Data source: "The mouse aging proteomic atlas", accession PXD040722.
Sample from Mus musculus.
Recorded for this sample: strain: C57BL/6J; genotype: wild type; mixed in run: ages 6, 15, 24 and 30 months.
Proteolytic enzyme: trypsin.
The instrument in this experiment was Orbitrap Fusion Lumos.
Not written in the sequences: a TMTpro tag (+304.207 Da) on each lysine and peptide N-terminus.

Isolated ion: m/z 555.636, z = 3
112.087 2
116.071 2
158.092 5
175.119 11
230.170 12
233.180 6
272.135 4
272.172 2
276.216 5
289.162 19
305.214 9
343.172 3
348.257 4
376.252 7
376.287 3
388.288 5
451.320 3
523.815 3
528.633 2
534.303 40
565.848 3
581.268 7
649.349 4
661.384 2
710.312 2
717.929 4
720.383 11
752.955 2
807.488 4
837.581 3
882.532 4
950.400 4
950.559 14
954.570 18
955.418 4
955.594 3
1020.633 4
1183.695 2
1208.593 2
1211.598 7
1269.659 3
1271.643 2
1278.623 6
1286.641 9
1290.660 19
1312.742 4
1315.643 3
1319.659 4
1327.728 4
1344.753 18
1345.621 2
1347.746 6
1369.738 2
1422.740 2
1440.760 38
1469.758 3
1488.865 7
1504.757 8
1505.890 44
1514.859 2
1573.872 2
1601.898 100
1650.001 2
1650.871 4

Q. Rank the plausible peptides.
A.
- AM[Oxidation]KEYEGGR: 99%

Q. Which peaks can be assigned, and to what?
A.
- y1, 175.12
- y3, 289.16
- y5, 581.27
- y6, 710.31
- b1, 376.25
- b3, 955.59
- y1-NH3, 158.09
- y3-NH3, 272.14
- y8-H2O, 1271.64
- b4-CH4SO, 1020.63
- b4-NH3(2+), 534.30
- b5-CH4SO, 1183.70
- b6-CH4SO, 1312.74
- a1, 348.26
- imm(R-NH3), 112.09
- intact tag, 305.21

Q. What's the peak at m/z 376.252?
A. m/z 376.252 is b1: the first residue (A), charge 1+.